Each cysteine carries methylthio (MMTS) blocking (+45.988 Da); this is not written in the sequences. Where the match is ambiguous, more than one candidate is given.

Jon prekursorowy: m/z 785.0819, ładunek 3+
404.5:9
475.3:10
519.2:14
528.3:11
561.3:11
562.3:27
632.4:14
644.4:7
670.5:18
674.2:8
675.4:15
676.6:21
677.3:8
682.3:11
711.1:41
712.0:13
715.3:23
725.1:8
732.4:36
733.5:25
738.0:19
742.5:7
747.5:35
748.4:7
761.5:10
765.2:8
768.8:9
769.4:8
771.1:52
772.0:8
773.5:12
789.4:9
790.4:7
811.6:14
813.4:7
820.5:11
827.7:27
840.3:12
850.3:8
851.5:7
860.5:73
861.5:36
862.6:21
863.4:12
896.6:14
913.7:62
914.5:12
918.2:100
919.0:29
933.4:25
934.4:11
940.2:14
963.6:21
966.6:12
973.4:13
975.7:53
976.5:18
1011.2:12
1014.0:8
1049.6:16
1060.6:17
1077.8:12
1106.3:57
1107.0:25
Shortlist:
#1 AAGGFDPVAFGKDFLAGGISAAVSK (prob. 99%)
Elemental formula: C108H165N27O32
Error: +5.3 ppm
Bond coverage: 14 of 24
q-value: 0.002
Neutral mass: 2352.224 Da
Cleavage: one end was not made by the enzyme
Assignments: y19++ at 918.2; y10 at 860.5; y23++ at 1106.3; y20++ or b21++ at 975.7; y15++ at 711.1; y8 at 732.4; y10 isotope at 861.5; b15++ at 747.5; y6 at 562.3; b10 at 933.4; b8 at 715.3; b23++ at 1060.6; y7 at 675.4; b6 at 519.2; b20++ at 940.2; b19++ at 896.6; y11 at 973.4; b22++ at 1011.2; b21-H2O++ or y20-H2O++ at 966.6; b18++ at 840.3; y22++ at 1077.8; b10 isotope at 934.4; y5 at 475.3; y9 at 789.4

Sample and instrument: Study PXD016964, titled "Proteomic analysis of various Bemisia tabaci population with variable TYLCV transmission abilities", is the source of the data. The sample was taken from Bemisia tabaci. Experimental condition: material: whole adult insects; medium: cotton seedlings. Proteins were cut into peptides with trypsin. The data come from LTQ Orbitrap Velos. Fragment m/z values are accurate only to about 0.5.